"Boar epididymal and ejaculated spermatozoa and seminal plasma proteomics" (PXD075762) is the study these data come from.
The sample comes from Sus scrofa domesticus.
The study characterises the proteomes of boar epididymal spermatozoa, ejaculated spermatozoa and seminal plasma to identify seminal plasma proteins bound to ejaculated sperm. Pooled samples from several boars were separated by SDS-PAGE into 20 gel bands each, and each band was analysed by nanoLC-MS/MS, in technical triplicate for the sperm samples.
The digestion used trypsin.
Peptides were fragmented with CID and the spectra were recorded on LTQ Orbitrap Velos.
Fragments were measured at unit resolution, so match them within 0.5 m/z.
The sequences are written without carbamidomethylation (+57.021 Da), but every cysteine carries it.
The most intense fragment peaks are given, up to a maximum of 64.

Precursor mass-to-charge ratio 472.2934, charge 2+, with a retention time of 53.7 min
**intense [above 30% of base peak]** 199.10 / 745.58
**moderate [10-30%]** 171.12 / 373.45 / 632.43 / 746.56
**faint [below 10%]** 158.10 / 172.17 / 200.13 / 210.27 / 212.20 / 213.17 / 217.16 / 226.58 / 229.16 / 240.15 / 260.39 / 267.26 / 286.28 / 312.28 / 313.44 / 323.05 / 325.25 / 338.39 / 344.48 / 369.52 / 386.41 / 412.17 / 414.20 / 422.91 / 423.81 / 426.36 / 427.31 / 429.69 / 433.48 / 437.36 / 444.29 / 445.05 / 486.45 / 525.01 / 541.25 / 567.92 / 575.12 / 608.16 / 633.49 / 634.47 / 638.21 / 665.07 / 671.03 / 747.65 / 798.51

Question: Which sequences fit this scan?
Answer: VVLGDLSIK, probability 90%

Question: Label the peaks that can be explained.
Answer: y(6) = 632.43; y(7) = 745.58; y(7)^2+ = 373.45; y(8)^2+ = 422.91; b(2) = 199.10; b(3) = 312.28; a(2) = 171.12; y(6) 13C = 633.49; y(7) 13C = 746.56